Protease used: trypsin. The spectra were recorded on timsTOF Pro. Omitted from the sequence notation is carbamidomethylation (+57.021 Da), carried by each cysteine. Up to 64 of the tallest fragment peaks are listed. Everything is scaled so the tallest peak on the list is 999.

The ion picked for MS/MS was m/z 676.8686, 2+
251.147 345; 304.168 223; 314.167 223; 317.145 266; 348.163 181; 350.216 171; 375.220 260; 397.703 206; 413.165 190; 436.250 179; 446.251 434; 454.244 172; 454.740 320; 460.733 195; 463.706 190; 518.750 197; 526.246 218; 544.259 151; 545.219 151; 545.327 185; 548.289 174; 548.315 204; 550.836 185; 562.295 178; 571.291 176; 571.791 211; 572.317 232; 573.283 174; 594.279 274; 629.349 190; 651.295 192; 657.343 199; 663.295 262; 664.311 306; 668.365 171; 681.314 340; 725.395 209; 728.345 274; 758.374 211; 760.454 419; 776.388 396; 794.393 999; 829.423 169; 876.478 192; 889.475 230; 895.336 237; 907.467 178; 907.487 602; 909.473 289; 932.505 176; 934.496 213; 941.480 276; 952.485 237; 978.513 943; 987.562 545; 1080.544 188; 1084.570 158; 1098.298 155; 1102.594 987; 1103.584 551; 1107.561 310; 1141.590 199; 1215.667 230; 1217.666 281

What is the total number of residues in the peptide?
Number of residues: 12.

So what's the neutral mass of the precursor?
Evaluating 2 × (m/z − 1.00728) gives 1351.723 Da.

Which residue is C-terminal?
The residue is lysine (K).

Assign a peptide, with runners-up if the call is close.
HLDLDSIIAEVK
Reliability: very high, 99%
Competing matches: none

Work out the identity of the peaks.
b2 at 251.147, internal IAE at 314.167, b3-H2O at 348.163, y3 at 375.220, b7++ at 397.703, y4 at 446.251, b8++ at 454.244, b5 at 594.279, b6-H2O at 663.295, p-NH3++ at 668.365, b6 at 681.314, b7-H2O at 776.388, b7 at 794.393, b8-H2O at 889.475, b8 at 907.487, b9 at 978.513, y9 at 987.562, y10-H2O at 1084.570, y10 at 1102.594, b10 at 1107.561, y11 at 1215.667

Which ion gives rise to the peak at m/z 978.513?
You are looking at b9 at m/z 978.513, which corresponds to the first 9 residues (HLDLDSIIA), charge 1+.